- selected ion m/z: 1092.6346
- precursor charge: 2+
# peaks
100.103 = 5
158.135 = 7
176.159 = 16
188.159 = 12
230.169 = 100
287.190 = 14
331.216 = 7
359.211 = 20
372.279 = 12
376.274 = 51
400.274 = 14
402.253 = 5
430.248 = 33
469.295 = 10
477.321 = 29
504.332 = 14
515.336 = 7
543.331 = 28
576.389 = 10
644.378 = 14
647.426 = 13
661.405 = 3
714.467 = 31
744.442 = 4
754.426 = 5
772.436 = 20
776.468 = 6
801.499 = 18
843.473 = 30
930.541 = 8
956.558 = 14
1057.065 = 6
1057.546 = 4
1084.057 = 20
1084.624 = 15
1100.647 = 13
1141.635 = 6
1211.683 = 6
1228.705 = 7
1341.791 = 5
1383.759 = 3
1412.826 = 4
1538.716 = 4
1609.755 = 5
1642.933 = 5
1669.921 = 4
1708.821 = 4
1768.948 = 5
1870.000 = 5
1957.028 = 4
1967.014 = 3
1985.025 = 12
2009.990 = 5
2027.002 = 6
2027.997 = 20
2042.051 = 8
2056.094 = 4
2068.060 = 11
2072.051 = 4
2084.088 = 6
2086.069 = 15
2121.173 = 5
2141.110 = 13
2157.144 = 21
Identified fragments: 230.169 (whole tag), 376.274 (y1), 430.248 (b2), 714.467 (y4), 843.473 (b6), 543.331 (b3), 359.211 (b1), 772.436 (b5), 801.499 (y5), 1084.624 (b8), 504.332 (y2), 956.558 (b7), 644.378 (b4), 1100.647 (y8), 930.541 (y6), 515.336 (a3), 331.216 (a1), 1228.705 (y9), 1141.635 (b9), 1211.683 (y9-NH3), 402.253 (a2), 754.426 (b5-H2O), 1341.791 (y10), 1412.826 (y11), 744.442 (a5), 1383.759 (b11)
Proposed sequence: [+229.1629]-EAITQAIQGLESPLQK[+229.1629]
Reliability: confident, 99%
Theoretical neutral mass: 2183.2567 Da
Mass error: -1.0 ppm
Explained intensity: 57%
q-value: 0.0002
Source protein: Nuclear receptor-binding protein homolog (NEMVEDRAFT_v1g237308, A7SJJ9)
Species: Nematostella vectensis
Precursor neutral mass: 2183.255 Da

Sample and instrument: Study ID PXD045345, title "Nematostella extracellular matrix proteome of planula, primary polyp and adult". The specimen is from Nematostella vectensis. Experimental condition: material: decellularized mesoglea (extracellular matrix). Cleaved with trypsin. Measured on Q Exactive.